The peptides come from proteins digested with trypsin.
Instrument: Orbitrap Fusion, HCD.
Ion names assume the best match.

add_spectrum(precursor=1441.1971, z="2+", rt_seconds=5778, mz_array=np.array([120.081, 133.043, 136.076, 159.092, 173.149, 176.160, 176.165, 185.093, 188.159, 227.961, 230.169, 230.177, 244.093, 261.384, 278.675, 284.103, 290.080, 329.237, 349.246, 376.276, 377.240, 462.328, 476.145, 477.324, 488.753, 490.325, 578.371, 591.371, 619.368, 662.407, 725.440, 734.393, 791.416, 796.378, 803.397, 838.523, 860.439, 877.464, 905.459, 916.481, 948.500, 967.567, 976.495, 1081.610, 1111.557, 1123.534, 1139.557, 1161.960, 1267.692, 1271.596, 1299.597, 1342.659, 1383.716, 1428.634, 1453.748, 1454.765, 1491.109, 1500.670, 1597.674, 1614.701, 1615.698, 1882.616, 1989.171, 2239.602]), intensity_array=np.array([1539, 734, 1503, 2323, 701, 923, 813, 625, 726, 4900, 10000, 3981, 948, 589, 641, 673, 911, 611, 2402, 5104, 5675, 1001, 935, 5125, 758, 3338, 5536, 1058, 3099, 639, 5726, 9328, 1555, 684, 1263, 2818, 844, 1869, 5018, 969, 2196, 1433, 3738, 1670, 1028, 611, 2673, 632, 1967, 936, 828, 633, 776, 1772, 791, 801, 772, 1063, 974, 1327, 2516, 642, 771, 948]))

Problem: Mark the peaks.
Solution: 230.169 cleaved tag; 734.393 b4; 725.440 y4; 377.240 b1; 578.371 y3; 477.324 y2; 376.276 y1; 905.459 b6; 976.495 b7; 490.325 b2; 619.368 b3; 838.523 y5; 1139.557 b8; 1615.698 b12 isotope; 349.246 a1; 159.092 immonium W; 948.500 a7; 1267.692 y8; 877.464 a6; 1428.634 b10; 1081.610 y7; 791.416 b5; 120.081 immonium F; 136.076 immonium Y; 967.567 y6; 1614.701 b12; 591.371 a3; 1111.557 a8; 462.328 a2; 1597.674 b12-NH3; 244.093 internal NE; 1271.596 a9; 476.145 internal C(cam)EAD; 290.080 internal C(cam)E; 1299.597 b9; 1453.748 y10; 133.043 immonium C(cam)

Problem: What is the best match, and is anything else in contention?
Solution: (tmt)-FLEDGNAYC(cam)EADWNELFTTK(tmt)
Certainty: 99%

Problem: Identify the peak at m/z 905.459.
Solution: Assignment for m/z 905.459: b6, i.e. the first 6 residues (FLEDGN), charge 1+.

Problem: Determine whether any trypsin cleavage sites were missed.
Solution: Missed sites: 0.

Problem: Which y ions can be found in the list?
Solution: y1, y2, y3, y4, y5, y6, y7, y8 and y10.

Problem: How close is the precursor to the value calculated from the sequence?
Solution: Computed m/z 1441.1914, giving +4.0 ppm error.